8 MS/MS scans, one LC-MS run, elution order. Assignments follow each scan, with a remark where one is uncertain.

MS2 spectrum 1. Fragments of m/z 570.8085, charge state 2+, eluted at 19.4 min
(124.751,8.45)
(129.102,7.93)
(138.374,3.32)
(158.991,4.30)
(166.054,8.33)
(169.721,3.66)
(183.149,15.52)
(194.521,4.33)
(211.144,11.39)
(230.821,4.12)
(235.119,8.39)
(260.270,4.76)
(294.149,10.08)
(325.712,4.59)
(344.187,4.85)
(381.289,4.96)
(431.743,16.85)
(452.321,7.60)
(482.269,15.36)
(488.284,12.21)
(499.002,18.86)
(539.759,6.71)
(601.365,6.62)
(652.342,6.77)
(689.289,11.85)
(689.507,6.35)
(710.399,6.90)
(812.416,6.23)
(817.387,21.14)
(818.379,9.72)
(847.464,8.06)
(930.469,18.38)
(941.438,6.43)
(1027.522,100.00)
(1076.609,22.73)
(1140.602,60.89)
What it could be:
- LPLKEEHKM[Oxidation]: very strong
PTMs: oxidation on M9 | Order taken from the database: none
Assigned peaks:
(124.751,8.45) ?
(129.102,7.93) ?
(138.374,3.32) ?
(158.991,4.30) ?
(166.054,8.33) y1
(169.721,3.66) ?
(183.149,15.52) a2
(194.521,4.33) ?
(211.144,11.39) b2
(230.821,4.12) ?
(235.119,8.39) ?
(260.270,4.76) ?
(294.149,10.08) y2
(325.712,4.59) ?
(344.187,4.85) ?
(381.289,4.96) ?
(431.743,16.85) ?
(452.321,7.60) b4
(482.269,15.36) ?
(488.284,12.21) b8++
(499.002,18.86) ?
(539.759,6.71) ?
(601.365,6.62) ?
(652.342,6.77) ?
(689.289,11.85) y5
(689.507,6.35) ?
(710.399,6.90) b6
(812.416,6.23) ?
(817.387,21.14) y6
(818.379,9.72) ?
(847.464,8.06) b7
(930.469,18.38) y7
(941.438,6.43) ?
(1027.522,100.00) y8
(1076.609,22.73) ?
(1140.602,60.89) prec

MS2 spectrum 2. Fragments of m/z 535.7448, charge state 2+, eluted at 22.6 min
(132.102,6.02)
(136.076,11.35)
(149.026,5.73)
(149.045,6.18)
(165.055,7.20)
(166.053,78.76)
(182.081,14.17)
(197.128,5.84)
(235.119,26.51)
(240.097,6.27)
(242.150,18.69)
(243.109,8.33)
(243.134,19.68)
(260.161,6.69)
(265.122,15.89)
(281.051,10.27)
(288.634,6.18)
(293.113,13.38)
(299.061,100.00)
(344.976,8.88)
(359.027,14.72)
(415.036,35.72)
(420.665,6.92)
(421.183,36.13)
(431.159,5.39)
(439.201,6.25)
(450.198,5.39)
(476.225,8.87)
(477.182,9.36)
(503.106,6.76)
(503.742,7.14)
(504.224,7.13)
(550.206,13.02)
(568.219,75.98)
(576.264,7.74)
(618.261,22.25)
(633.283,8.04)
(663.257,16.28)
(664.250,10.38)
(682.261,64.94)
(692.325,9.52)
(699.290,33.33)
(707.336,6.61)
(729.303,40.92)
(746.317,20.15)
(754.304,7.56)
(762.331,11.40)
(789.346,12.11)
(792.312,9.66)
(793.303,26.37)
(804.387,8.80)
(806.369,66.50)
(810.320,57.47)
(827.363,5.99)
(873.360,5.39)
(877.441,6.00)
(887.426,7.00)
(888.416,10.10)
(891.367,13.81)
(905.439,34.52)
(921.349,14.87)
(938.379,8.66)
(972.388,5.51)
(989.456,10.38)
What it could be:
- TPKSYDNVM[Oxidation]: strong
PTMs: oxidation on M9 | Order taken from the database: T1-D6
Assigned peaks:
(132.102,6.02) ?
(136.076,11.35) Imm-Y
(149.026,5.73) ?
(149.045,6.18) ?
(165.055,7.20) ?
(166.053,78.76) y1
(182.081,14.17) ?
(197.128,5.84) ?
(235.119,26.51) ?
(240.097,6.27) ?
(242.150,18.69) ?
(243.109,8.33) ?
(243.134,19.68) ?
(260.161,6.69) ?
(265.122,15.89) y2
(281.051,10.27) ?
(288.634,6.18) ?
(293.113,13.38) ?
(299.061,100.00) ?
(344.976,8.88) ?
(359.027,14.72) ?
(415.036,35.72) ?
(420.665,6.92) ?
(421.183,36.13) ?
(431.159,5.39) ?
(439.201,6.25) ?
(450.198,5.39) ?
(476.225,8.87) ?
(477.182,9.36) ?
(503.106,6.76) ?
(503.742,7.14) ?
(504.224,7.13) ?
(550.206,13.02) ?
(568.219,75.98) ?
(576.264,7.74) ?
(618.261,22.25) ?
(633.283,8.04) ?
(663.257,16.28) ?
(664.250,10.38) ?
(682.261,64.94) ?
(692.325,9.52) b6
(699.290,33.33) ?
(707.336,6.61) ?
(729.303,40.92) ?
(746.317,20.15) ?
(754.304,7.56) ?
(762.331,11.40) ?
(789.346,12.11) b7-NH3
(792.312,9.66) ?
(793.303,26.37) ?
(804.387,8.80) ?
(806.369,66.50) b7
(810.320,57.47) ?
(827.363,5.99) ?
(873.360,5.39) ?
(877.441,6.00) a8
(887.426,7.00) b8-H2O
(888.416,10.10) b8-NH3
(891.367,13.81) ?
(905.439,34.52) b8
(921.349,14.87) ?
(938.379,8.66) ?
(972.388,5.51) ?
(989.456,10.38) ?
Probable second peptide in the scan: HPDAM[Oxidation]NQQL [z=2] - 132.102 is y1 | 235.119 is b2 | 260.161 is y2 | 421.183 is b4 | 568.219 is b5 | 682.261 is b6 | 810.320 is b7 | 938.379 is b8

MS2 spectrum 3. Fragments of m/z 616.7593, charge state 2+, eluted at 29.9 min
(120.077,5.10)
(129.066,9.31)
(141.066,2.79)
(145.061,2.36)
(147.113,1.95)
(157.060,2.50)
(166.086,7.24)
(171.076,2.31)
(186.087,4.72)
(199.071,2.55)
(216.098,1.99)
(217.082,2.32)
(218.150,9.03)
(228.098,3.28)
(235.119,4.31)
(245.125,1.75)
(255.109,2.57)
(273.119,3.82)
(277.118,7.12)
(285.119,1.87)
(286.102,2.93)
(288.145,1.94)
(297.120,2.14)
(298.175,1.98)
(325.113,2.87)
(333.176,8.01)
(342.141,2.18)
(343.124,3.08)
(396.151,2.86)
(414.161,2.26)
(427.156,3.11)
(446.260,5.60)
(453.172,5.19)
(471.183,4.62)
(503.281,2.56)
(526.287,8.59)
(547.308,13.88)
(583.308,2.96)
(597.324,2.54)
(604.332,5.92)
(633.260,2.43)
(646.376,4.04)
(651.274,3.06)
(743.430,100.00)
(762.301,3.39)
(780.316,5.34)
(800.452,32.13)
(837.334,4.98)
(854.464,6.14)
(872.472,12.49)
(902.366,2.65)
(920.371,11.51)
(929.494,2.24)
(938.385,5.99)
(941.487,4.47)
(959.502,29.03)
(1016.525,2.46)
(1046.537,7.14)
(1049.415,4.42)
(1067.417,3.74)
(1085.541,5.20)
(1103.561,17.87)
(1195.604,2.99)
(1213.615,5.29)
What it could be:
- HPAEDTEGTEF: strong
PTMs: none | Order taken from the database: H1-P2, A3-T6
Assigned peaks:
(120.077,5.10) ?
(129.066,9.31) ?
(141.066,2.79) ?
(145.061,2.36) ?
(147.113,1.95) ?
(157.060,2.50) ?
(166.086,7.24) y1
(171.076,2.31) ?
(186.087,4.72) ?
(199.071,2.55) ?
(216.098,1.99) ?
(217.082,2.32) ?
(218.150,9.03) ?
(228.098,3.28) ?
(235.119,4.31) b2
(245.125,1.75) ?
(255.109,2.57) ?
(273.119,3.82) ?
(277.118,7.12) y2-H2O
(285.119,1.87) ?
(286.102,2.93) ?
(288.145,1.94) b3-H2O
(297.120,2.14) ?
(298.175,1.98) ?
(325.113,2.87) ?
(333.176,8.01) ?
(342.141,2.18) ?
(343.124,3.08) ?
(396.151,2.86) ?
(414.161,2.26) ?
(427.156,3.11) ?
(446.260,5.60) ?
(453.172,5.19) ?
(471.183,4.62) ?
(503.281,2.56) ?
(526.287,8.59) ?
(547.308,13.88) ?
(583.308,2.96) ?
(597.324,2.54) ?
(604.332,5.92) ?
(633.260,2.43) b6-H2O
(646.376,4.04) ?
(651.274,3.06) b6
(743.430,100.00) ?
(762.301,3.39) b7-H2O
(780.316,5.34) b7
(800.452,32.13) ?
(837.334,4.98) b8
(854.464,6.14) ?
(872.472,12.49) ?
(902.366,2.65) ?
(920.371,11.51) b9-H2O
(929.494,2.24) ?
(938.385,5.99) b9
(941.487,4.47) ?
(959.502,29.03) ?
(1016.525,2.46) ?
(1046.537,7.14) ?
(1049.415,4.42) b10-H2O
(1067.417,3.74) ?
(1085.541,5.20) ?
(1103.561,17.87) ?
(1195.604,2.99) ?
(1213.615,5.29) ?

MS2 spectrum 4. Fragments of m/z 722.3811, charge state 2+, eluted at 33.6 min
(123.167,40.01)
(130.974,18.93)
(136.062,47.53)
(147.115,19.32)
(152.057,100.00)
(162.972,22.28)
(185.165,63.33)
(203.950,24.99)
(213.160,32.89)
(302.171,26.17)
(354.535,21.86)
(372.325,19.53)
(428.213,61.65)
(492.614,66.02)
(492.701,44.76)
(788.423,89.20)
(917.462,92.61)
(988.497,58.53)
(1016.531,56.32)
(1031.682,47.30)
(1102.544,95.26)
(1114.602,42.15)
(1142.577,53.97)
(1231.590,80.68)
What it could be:
- VLENAEGARTTPSV: strong
PTMs: none | Order taken from the database: V1-L2, G7-T11, P12-V14
Assigned peaks:
(123.167,40.01) ?
(130.974,18.93) ?
(136.062,47.53) ?
(147.115,19.32) ?
(152.057,100.00) ?
(162.972,22.28) ?
(185.165,63.33) a2
(203.950,24.99) ?
(213.160,32.89) b2
(302.171,26.17) y3
(354.535,21.86) ?
(372.325,19.53) ?
(428.213,61.65) int LENA
(492.614,66.02) ?
(492.701,44.76) ?
(788.423,89.20) y8
(917.462,92.61) y9
(988.497,58.53) y10
(1016.531,56.32) ?
(1031.682,47.30) ?
(1102.544,95.26) y11
(1114.602,42.15) ?
(1142.577,53.97) b11
(1231.590,80.68) y12

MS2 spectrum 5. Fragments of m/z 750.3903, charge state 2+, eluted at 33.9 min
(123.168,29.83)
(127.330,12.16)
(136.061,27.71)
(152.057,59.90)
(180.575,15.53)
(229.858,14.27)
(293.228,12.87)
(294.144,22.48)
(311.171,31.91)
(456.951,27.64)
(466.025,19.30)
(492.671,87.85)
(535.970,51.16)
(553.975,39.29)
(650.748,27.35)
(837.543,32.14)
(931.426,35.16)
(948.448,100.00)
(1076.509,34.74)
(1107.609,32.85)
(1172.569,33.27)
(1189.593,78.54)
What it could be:
- NPVLQPRGGTSPYN: strong
PTMs: none | Order taken from the database: N1-V3, P6-N14
Assigned peaks:
(123.168,29.83) ?
(127.330,12.16) ?
(136.061,27.71) ?
(152.057,59.90) ?
(180.575,15.53) ?
(229.858,14.27) ?
(293.228,12.87) ?
(294.144,22.48) b3-NH3
(311.171,31.91) b3
(456.951,27.64) ?
(466.025,19.30) ?
(492.671,87.85) ?
(535.970,51.16) ?
(553.975,39.29) ?
(650.748,27.35) ?
(837.543,32.14) ?
(931.426,35.16) y9-NH3
(948.448,100.00) y9
(1076.509,34.74) y10
(1107.609,32.85) ?
(1172.569,33.27) y11-NH3
(1189.593,78.54) y11

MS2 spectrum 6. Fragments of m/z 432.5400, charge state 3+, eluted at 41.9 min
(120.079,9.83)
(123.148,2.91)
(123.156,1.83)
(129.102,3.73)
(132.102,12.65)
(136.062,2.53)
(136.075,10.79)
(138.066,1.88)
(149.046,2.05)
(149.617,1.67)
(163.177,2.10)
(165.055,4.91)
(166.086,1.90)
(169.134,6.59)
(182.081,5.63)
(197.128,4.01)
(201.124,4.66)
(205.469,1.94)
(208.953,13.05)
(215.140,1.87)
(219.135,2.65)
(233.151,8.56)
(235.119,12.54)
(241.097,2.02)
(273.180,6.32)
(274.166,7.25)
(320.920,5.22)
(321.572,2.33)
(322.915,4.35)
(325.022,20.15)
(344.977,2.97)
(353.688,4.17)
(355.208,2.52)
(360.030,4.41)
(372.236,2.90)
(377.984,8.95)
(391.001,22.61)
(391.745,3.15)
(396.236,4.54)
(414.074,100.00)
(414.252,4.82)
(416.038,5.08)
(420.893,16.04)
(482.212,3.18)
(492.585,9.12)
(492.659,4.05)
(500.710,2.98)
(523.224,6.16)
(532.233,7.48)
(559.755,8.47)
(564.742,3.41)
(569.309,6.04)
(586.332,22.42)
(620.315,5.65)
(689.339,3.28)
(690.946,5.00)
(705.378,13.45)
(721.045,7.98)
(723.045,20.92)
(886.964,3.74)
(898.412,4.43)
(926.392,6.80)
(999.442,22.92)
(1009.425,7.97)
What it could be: unidentified

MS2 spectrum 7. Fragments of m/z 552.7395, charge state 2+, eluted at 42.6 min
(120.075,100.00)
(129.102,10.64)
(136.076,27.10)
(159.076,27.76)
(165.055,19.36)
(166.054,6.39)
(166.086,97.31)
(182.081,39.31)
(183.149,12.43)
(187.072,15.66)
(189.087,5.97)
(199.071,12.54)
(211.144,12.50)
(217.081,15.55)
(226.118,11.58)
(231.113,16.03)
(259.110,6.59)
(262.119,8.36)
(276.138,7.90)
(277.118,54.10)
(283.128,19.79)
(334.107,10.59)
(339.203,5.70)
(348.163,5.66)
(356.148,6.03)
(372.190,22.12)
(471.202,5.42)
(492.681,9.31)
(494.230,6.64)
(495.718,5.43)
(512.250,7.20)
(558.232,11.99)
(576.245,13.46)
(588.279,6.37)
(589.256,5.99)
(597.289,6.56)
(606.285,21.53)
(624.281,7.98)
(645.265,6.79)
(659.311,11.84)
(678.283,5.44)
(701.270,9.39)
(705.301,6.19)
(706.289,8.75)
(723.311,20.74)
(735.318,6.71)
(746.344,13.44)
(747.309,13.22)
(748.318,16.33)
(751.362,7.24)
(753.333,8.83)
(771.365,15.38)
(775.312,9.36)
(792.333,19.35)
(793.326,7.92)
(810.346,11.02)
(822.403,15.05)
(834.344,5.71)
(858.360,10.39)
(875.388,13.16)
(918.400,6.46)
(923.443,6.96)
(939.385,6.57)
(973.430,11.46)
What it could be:
- DAM[Oxidation]KNFSEF: very strong
PTMs: oxidation on M3 | Order taken from the database: D1-A2, K4-N5
Assigned peaks:
(120.075,100.00) ?
(129.102,10.64) ?
(136.076,27.10) ?
(159.076,27.76) a2
(165.055,19.36) ?
(166.054,6.39) ?
(166.086,97.31) y1
(182.081,39.31) ?
(183.149,12.43) ?
(187.072,15.66) b2
(189.087,5.97) ?
(199.071,12.54) ?
(211.144,12.50) ?
(217.081,15.55) ?
(226.118,11.58) ?
(231.113,16.03) ?
(259.110,6.59) ?
(262.119,8.36) ?
(276.138,7.90) ?
(277.118,54.10) y2-H2O
(283.128,19.79) ?
(334.107,10.59) b3
(339.203,5.70) ?
(348.163,5.66) ?
(356.148,6.03) ?
(372.190,22.12) ?
(471.202,5.42) ?
(492.681,9.31) ?
(494.230,6.64) ?
(495.718,5.43) ?
(512.250,7.20) b5-CH4SO
(558.232,11.99) b5-H2O
(576.245,13.46) b5
(588.279,6.37) ?
(589.256,5.99) ?
(597.289,6.56) ?
(606.285,21.53) ?
(624.281,7.98) ?
(645.265,6.79) ?
(659.311,11.84) b6-CH4SO
(678.283,5.44) ?
(701.270,9.39) ?
(705.301,6.19) b6-H2O
(706.289,8.75) b6-NH3
(723.311,20.74) b6
(735.318,6.71) ?
(746.344,13.44) b7-CH4SO
(747.309,13.22) ?
(748.318,16.33) ?
(751.362,7.24) ?
(753.333,8.83) ?
(771.365,15.38) y6
(775.312,9.36) ?
(792.333,19.35) b7-H2O
(793.326,7.92) b7-NH3
(810.346,11.02) b7
(822.403,15.05) ?
(834.344,5.71) ?
(858.360,10.39) ?
(875.388,13.16) b8-CH4SO
(918.400,6.46) y7
(923.443,6.96) ?
(939.385,6.57) b8
(973.430,11.46) ?

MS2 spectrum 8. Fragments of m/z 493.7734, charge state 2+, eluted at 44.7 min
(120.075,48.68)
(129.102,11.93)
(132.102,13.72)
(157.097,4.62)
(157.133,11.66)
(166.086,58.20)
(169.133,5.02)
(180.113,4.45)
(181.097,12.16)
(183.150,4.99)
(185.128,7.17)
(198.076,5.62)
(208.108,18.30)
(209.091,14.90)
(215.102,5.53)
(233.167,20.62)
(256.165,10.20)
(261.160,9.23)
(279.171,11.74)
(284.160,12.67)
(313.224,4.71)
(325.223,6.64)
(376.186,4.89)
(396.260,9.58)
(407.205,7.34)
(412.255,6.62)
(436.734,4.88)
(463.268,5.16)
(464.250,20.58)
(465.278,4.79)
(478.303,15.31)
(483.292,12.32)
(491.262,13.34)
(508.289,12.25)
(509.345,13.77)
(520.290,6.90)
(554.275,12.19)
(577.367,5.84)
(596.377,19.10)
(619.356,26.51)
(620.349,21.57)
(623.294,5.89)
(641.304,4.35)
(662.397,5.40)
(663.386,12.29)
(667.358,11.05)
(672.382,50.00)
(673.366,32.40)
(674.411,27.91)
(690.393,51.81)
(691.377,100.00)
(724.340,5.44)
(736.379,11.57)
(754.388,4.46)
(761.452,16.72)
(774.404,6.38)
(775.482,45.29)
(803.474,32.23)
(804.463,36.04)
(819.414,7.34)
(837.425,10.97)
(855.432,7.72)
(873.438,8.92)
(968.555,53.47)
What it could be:
- LPTHAFSTL: strong
PTMs: none | Order taken from the database: P2-A5
Assigned peaks:
(120.075,48.68) ?
(129.102,11.93) ?
(132.102,13.72) y1
(157.097,4.62) ?
(157.133,11.66) ?
(166.086,58.20) ?
(169.133,5.02) ?
(180.113,4.45) ?
(181.097,12.16) ?
(183.150,4.99) a2
(185.128,7.17) ?
(198.076,5.62) ?
(208.108,18.30) ?
(209.091,14.90) ?
(215.102,5.53) ?
(233.167,20.62) ?
(256.165,10.20) ?
(261.160,9.23) ?
(279.171,11.74) ?
(284.160,12.67) ?
(313.224,4.71) ?
(325.223,6.64) ?
(376.186,4.89) ?
(396.260,9.58) ?
(407.205,7.34) ?
(412.255,6.62) ?
(436.734,4.88) ?
(463.268,5.16) ?
(464.250,20.58) ?
(465.278,4.79) ?
(478.303,15.31) ?
(483.292,12.32) ?
(491.262,13.34) ?
(508.289,12.25) ?
(509.345,13.77) ?
(520.290,6.90) b5
(554.275,12.19) ?
(577.367,5.84) ?
(596.377,19.10) ?
(619.356,26.51) ?
(620.349,21.57) ?
(623.294,5.89) ?
(641.304,4.35) ?
(662.397,5.40) ?
(663.386,12.29) ?
(667.358,11.05) b6
(672.382,50.00) ?
(673.366,32.40) ?
(674.411,27.91) ?
(690.393,51.81) ?
(691.377,100.00) ?
(724.340,5.44) ?
(736.379,11.57) b7-H2O
(754.388,4.46) b7
(761.452,16.72) ?
(774.404,6.38) ?
(775.482,45.29) ?
(803.474,32.23) ?
(804.463,36.04) ?
(819.414,7.34) ?
(837.425,10.97) b8-H2O
(855.432,7.72) b8
(873.438,8.92) y8
(968.555,53.47) ?

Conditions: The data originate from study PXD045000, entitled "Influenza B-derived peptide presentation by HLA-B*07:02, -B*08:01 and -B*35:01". Source species: Homo sapiens. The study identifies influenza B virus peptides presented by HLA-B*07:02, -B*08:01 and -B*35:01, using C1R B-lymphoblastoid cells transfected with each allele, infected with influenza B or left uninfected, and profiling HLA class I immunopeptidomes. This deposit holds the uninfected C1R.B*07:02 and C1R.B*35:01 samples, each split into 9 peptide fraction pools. Cryomilled cell lysis, HLA-I immunoaffinity purification with W6/32, acid elution, RP-HPLC fractionation pooled into 9 pools, iRT peptides spiked; DDA LC-MS/MS on Q Exactive Plus. Conditions of this sample: strain: C1R.B*35:01; material: B-lymphoblastoid cells; genotype: transfected with HLA-B*35:01; treatment: uninfected; extract: HLA class I peptides immunopurified with W6/32 antibody; fraction: pool 1. No enzymatic digestion preceded the measurement of these peptides.